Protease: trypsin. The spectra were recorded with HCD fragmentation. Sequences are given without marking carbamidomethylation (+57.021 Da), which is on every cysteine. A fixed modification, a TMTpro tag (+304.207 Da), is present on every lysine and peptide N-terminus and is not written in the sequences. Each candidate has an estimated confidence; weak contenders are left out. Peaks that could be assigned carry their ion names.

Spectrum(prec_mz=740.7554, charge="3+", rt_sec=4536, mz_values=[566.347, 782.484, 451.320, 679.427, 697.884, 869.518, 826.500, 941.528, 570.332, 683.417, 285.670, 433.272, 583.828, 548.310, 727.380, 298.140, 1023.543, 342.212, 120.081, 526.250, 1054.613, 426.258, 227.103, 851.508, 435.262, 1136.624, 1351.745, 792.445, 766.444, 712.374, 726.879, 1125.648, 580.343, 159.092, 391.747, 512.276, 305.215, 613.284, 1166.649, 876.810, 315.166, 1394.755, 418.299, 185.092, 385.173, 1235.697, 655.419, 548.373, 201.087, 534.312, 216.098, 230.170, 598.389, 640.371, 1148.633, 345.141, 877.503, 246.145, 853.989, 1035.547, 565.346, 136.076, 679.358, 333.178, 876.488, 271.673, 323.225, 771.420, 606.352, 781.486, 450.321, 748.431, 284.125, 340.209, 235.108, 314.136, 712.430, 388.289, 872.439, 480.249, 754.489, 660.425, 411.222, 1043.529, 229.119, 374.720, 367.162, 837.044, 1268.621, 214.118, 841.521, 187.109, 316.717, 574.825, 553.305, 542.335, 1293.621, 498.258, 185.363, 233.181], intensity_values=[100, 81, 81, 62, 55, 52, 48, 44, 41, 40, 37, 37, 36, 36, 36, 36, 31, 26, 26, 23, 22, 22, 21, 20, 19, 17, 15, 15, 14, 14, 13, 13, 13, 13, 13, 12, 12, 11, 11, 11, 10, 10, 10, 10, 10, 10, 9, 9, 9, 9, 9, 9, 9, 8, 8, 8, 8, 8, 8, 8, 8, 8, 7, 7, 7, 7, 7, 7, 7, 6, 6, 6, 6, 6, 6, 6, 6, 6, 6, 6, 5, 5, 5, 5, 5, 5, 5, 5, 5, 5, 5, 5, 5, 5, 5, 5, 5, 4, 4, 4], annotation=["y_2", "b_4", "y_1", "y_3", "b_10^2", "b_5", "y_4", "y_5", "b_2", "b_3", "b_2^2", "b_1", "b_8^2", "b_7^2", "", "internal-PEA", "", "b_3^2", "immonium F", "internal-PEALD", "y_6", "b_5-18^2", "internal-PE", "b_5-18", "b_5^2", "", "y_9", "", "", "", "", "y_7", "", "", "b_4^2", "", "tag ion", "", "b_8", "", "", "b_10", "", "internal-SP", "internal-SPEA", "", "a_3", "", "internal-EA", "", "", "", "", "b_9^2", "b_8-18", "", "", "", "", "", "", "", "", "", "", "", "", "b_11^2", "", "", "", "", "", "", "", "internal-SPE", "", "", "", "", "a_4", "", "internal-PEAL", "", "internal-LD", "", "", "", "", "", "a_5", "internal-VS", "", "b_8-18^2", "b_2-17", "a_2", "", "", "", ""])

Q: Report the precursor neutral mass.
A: The neutral mass is 2219.244 Da, from (m/z − 1.00728) × 3.

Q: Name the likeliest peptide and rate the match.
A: {"QHLVSPEALDFLDK": "secure, 99%"}

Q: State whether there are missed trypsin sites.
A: None present.

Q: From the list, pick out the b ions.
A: b1, b2, b3, b4, b5, b7, b8, b9, b10 and b11.

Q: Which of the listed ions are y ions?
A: y1, y2, y3, y4, y5, y6, y7 and y9.

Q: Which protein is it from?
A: Casein kinase II subunit alpha (Csnk2a1, Q60737), residues 290 to 303.